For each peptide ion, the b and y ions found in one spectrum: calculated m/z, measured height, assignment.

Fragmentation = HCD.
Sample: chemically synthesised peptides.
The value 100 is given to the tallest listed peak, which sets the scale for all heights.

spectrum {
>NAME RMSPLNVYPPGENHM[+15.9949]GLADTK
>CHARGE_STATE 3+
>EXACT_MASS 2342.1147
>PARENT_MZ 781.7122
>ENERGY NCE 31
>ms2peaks
147.113 | 10 (y_1)
236.620 | 4 (b_4²⁺)
248.160 | 48 (y_2)
288.149 | 2 (b_2)
293.163 | 3 (b_5²⁺)
350.184 | 12 (b_6²⁺)
363.187 | 6 (y_3)
375.181 | 6 (b_3)
399.718 | 13 (b_7²⁺)
434.225 | 4 (y_4)
472.234 | 2 (b_4)
585.318 | 19 (b_5)
643.296 | 10 (y_12²⁺)
691.822 | 44 (y_13²⁺)
699.361 | 100 (b_6)
751.365 | 7 (y_7)
773.354 | 5 (y_14²⁺)
796.886 | 3 (b_14²⁺)
798.429 | 83 (b_7)
888.424 | 2 (y_8)
955.456 | 2 (b_17²⁺)
961.492 | 89 (b_8)
1002.467 | 3 (y_9)
1048.488 | 8 (b_19²⁺)
1058.545 | 2 (b_9)
1188.531 | 6 (y_11)
1212.619 | 2 (b_11)
1285.584 | 18 (y_12)
1341.662 | 5 (b_12)
1382.637 | 22 (y_13)
1455.705 | 4 (b_13)
}

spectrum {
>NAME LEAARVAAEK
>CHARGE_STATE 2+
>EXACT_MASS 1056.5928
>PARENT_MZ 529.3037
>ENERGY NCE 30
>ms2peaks
147.113 | 86 (y_1)
243.134 | 57 (b_2)
259.153 | 2 (y_5²⁺)
276.155 | 26 (y_2)
314.171 | 8 (b_3)
320.692 | 1 (b_6²⁺)
347.193 | 22 (y_3)
356.211 | 6 (b_7²⁺)
385.208 | 2 (b_4)
391.730 | 4 (b_8²⁺)
408.240 | 55 (y_8²⁺)
418.230 | 9 (y_4)
456.251 | 7 (b_9²⁺)
472.762 | 34 (y_9²⁺)
517.298 | 6 (y_5)
541.309 | 9 (b_5)
640.378 | 7 (b_6)
673.399 | 5 (y_6)
711.415 | 26 (b_7)
744.436 | 12 (y_7)
782.452 | 51 (b_8)
815.473 | 70 (y_8)
911.495 | 100 (b_9)
944.516 | 23 (y_9)
}

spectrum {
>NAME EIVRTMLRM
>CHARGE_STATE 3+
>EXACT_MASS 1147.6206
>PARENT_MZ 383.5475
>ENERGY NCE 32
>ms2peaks
150.058 | 11 (y_1)
306.159 | 11 (y_2)
404.220 | 74 (y_6²⁺)
419.243 | 67 (y_3)
453.754 | 100 (y_7²⁺)
510.296 | 10 (y_8²⁺)
550.284 | 12 (y_4)
651.332 | 24 (y_5)
}

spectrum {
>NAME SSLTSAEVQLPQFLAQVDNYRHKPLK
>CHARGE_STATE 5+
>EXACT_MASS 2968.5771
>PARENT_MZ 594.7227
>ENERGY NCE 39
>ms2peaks
147.113 | 38 (y_1)
175.071 | 15 (b_2)
260.197 | 16 (y_2)
288.155 | 6 (b_3)
357.250 | 100 (y_3)
476.235 | 5 (b_5)
485.345 | 9 (y_4)
528.309 | 15 (y_8²⁺)
547.272 | 9 (b_6)
585.823 | 14 (y_9²⁺)
622.404 | 4 (y_5)
635.357 | 20 (y_10²⁺)
652.027 | 11 (y_16³⁺)
676.315 | 21 (b_7)
699.386 | 27 (y_11²⁺)
734.905 | 45 (y_12²⁺)
775.383 | 7 (b_8)
791.447 | 21 (y_13²⁺)
864.981 | 31 (y_14²⁺)
903.442 | 5 (b_9)
929.010 | 7 (y_15²⁺)
941.568 | 3 (y_7)
977.536 | 11 (y_16²⁺)
1016.526 | 4 (b_10)
1055.611 | 9 (y_8)
1113.579 | 7 (b_11)
1170.638 | 11 (y_9)
1269.706 | 7 (y_10)
1397.765 | 4 (y_11)
1468.802 | 6 (y_12)
}

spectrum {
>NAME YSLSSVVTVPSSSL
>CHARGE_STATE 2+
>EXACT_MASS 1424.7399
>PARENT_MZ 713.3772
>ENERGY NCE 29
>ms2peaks
132.102 | 11 (y_1)
219.134 | 8 (y_2)
251.103 | 3 (b_2)
306.166 | 4 (y_3)
364.187 | 1 (b_3)
393.198 | 3 (y_4)
451.219 | 4 (b_4)
490.251 | 100 (y_5)
589.319 | 9 (y_6)
637.319 | 2 (b_6)
690.367 | 3 (y_7)
736.388 | 3 (b_7)
789.435 | 1 (y_8)
837.435 | 2 (b_8)
936.504 | 2 (b_9)
1294.652 | 1 (b_13)
}